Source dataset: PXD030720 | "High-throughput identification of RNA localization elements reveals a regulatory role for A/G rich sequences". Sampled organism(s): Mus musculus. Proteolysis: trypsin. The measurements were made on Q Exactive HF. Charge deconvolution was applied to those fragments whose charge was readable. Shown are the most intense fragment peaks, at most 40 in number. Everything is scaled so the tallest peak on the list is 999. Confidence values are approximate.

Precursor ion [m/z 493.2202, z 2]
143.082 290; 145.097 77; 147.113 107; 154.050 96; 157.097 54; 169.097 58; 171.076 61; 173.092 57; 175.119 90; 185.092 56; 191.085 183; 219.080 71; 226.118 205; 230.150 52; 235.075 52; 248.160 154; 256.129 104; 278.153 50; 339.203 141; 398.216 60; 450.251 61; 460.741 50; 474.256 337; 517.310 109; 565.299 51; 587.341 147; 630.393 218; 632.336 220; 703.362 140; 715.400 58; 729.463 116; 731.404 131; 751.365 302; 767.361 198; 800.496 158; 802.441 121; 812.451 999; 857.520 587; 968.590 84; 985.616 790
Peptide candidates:
* SM[Oxidation]STDGLMK	moderate
* SMSTDGLM[Oxidation]K	very low
Source protein: Citrate synthase, mitochondrial (Cs, Q9CZU6); Residues: 451-459
Marked peaks, taking the likeliest candidate: y(1) 147.113, b(2)-CH4SO 171.076, b(2) 235.075, y(2) 278.153, y(7) 751.365